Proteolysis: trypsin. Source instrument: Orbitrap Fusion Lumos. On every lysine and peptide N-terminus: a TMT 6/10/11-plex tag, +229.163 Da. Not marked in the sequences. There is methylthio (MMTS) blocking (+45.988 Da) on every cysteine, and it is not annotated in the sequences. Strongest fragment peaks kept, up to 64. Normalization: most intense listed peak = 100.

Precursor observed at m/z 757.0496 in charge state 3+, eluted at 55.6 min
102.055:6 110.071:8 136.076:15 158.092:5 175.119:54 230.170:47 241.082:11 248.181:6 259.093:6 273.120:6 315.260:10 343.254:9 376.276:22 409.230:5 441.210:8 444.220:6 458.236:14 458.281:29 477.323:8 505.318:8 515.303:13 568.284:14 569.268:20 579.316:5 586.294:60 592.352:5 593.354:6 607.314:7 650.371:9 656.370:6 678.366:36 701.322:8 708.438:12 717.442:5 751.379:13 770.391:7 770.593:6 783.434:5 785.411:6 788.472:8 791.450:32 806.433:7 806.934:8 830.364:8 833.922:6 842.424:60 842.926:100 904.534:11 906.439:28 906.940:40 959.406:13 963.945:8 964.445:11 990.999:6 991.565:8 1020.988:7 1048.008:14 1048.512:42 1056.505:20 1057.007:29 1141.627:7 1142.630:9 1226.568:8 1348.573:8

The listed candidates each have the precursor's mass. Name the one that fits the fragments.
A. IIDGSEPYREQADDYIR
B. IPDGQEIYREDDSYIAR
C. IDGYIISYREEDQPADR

IDGYIISYREEDQPADR, option C. Ion types: b and y; matched: 4 for A, 4 for B and 16 for C.

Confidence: 0.99
Peak identities:
Imm-E 102.055
Imm-Y 136.076
y1-17 158.092
y1 175.119
cleaved tag 230.170
int. EE-18 241.082
int. EE 259.093
y2-17 273.120
a1 315.260
b1 343.254
y4-17 441.210
y4 458.236
b2 458.281
b3 515.303
y5-18 568.284
y5-17 569.268
y5 586.294
a4 650.371
b4 678.366
y6 701.322
p-17^3 751.379
b5 791.450
y7 830.364
b12^2 842.424
b12^2 M+1 842.926
b6 904.534
y8 959.406
y16^2 963.945
y16^2 M+1 964.445
b7 991.565
b16^2 1048.008
y11-17 1348.573